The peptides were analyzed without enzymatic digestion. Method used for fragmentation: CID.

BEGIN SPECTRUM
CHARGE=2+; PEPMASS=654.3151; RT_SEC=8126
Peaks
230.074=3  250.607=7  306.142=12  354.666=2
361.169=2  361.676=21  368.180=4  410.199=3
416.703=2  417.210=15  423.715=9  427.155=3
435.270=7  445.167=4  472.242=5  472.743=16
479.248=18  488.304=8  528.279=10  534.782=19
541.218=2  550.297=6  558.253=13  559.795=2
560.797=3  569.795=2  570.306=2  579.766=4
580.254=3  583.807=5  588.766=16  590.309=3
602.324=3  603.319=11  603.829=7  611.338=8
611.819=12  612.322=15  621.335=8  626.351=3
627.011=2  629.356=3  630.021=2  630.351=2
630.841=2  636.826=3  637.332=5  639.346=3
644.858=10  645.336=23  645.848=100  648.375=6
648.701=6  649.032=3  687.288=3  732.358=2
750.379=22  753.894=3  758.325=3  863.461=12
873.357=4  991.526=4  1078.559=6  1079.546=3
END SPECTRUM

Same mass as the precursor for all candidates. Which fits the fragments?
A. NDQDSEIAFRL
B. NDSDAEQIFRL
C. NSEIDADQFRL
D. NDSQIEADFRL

The peptide is NDSQIEADFRL (D). Compare the matched b and y ions: 5 for A, 6 for B, 3 for C and 14 for D.

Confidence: very strong, 99%
Ions assigned:
435.27: y3
550.30: y4
621.34: y5
750.38: y6
863.46: y7
991.53: y8
1078.56: y9
230.07: b2
445.17: b4
558.25: b5
687.29: b6
758.33: b7
873.36: b8
588.77: b10(2+)
603.32: y5-H2O
732.36: y6-H2O
423.72: y7-NH3(2+)
427.16: b4-H2O
541.22: b5-NH3
579.77: b10-H2O(2+)
580.25: b10-NH3(2+)